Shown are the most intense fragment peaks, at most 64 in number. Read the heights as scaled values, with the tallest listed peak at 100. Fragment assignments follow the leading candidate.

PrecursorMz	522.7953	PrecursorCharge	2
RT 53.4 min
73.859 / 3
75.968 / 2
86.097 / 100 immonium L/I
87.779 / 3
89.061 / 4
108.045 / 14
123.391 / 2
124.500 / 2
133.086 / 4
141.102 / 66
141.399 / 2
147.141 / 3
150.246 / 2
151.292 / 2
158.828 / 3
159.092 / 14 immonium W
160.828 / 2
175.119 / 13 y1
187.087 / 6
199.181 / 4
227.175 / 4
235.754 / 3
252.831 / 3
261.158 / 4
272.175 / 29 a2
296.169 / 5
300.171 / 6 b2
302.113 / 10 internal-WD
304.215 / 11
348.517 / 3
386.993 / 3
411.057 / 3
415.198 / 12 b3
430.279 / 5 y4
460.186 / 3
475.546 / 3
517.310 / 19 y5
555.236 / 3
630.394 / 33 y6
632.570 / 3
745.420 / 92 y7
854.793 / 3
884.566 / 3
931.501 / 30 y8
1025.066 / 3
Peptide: IWDLSALAR (confidence 0.99)
Formula: C48H77N13O13; Error: -0.3 ppm; Explained intensity: 66%; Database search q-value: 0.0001; Source protein: Uncharacterized WD repeat-containing protein sll1491 (sll1491, P74598); Position in protein: 340-348; Stretches of unproven order: A6-A8

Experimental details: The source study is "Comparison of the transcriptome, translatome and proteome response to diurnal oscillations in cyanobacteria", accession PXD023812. Material from Synechocystis sp. PCC 6803 substr. GT-I was analysed. The digesting enzyme was trypsin. Run on Q Exactive HF, fragmented with HCD.